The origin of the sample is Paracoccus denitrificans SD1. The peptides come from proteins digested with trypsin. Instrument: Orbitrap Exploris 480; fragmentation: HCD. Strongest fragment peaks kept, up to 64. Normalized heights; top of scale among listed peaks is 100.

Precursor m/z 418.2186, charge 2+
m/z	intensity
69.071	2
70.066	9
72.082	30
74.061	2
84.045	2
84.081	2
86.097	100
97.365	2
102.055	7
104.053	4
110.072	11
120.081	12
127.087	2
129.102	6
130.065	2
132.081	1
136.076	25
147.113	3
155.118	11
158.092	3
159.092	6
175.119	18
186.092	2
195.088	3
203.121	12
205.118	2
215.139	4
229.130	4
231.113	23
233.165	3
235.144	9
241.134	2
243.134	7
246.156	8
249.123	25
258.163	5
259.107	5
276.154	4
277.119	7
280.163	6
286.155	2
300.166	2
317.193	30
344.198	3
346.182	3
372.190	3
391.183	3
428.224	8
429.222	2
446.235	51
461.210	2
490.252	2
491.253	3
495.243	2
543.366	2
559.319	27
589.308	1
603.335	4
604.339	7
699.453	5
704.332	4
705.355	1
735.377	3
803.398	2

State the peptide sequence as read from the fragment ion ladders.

The 2+ precursor ion, m/z 418.2186, has neutral mass 834.423 Da.

y ions: C-terminus first, starting mass water plus a proton (19.018):
y1 175.119: +156.101 = R
y2 246.156: +71.037 = A
y3 317.193: +71.037 = A
y4 446.235: +129.042 = E
y5 559.319: +113.084 = L/I
MH+ exceeds the last y ion by 276.11, corresponding to tentatively E + F, order unknown

Result: <gap 276.11>LEAAR, incomplete where a mass is shown. Each L may be isoleucine.

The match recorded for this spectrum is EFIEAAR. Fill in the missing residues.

The gap of 276.11 is EF, calculated 276.111.
Total: 834.424 Da calculated, 834.423 Da from the precursor.

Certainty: 0.99
Annotation: 175.119 y1; 246.156 y2; 317.193 y3; 446.235 y4; 559.319 y5; 280.163 y5++; 277.119 b2; 158.092 y1-NH3; 229.130 y2-NH3; 300.166 y3-NH3; 428.224 y4-H2O; 259.107 b2-H2O; 372.190 b3-H2O; 102.055 a1; 249.123 a2; 215.139 IE-CO internal; 243.134 IE internal; 84.045 immonium E-H2O; 86.097 immonium L/I; 120.081 immonium F
Looks chimeric with: VMIVDEK, charge 2, m/z 417.23; its peaks: 147.113 y1; 276.154 y2; 344.198 b3; 391.183 y3; 490.252 y4; 603.335 y5